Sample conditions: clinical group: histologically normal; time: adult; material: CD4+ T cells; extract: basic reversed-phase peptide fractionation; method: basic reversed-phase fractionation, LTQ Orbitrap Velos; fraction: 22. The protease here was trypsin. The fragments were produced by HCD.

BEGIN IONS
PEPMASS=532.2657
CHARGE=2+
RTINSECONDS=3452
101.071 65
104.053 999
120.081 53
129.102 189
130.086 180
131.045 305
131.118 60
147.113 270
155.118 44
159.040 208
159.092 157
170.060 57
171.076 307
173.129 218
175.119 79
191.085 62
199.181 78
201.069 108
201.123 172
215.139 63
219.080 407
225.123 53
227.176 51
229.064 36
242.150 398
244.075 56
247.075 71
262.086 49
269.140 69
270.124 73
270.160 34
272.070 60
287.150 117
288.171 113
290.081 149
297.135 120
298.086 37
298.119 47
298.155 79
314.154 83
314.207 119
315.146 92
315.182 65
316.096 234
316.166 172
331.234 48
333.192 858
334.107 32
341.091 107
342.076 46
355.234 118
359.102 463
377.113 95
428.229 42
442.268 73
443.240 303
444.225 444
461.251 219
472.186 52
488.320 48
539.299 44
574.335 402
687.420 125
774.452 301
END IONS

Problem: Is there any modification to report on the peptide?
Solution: Yes, list carbamylation on the N-terminus.

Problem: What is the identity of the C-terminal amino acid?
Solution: K = lysine.

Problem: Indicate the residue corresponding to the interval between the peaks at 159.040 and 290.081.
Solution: A difference of 131.041 is observed; it matches methionine (M), residue mass 131.040.

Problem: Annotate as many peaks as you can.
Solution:
y1 +K	147.113
y2 +W	333.192
y3 +Q	461.251
y4 +I	574.335
y5 +I	687.420
y6 +S	774.452
b1 +(+43.01)-D	159.040
b2 +M	290.081
b3 +S	377.113
y1-H2O	129.102
y1-NH3	130.086
y2-H2O	315.182
y2-NH3	316.166
y3-H2O	443.240
y3-NH3	444.225
b2-H2O	272.070
b3-H2O	359.102
b4-H2O	472.186
a1	131.045
a2	262.086
SI-CO internal	173.129
MS-CO internal	191.085
II-CO internal	199.181
MS-H2O internal	201.069
SI internal	201.123
MS internal	219.080
II internal	227.176
IQ internal	242.150
QW-CO internal	287.150
SII internal	314.207
QW internal	315.146
IIQ internal	355.234
IQW internal	428.229
SIIQ internal	442.268
imm. Q	101.071
imm. M	104.053
imm. W	159.092

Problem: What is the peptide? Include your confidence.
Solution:
* (+43.01)-DMSIIQWK 99%

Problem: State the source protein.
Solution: Echinoderm microtubule-associated protein-like 4 (EML4, Q9HC35), residues 856 to 863.

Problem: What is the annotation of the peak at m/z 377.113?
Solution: What appears at m/z 377.113 is b3, namely the first 3 residues (DMS), charge 1+.

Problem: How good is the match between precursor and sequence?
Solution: The error is 0.0 ppm, given a calculated m/z of 532.2657.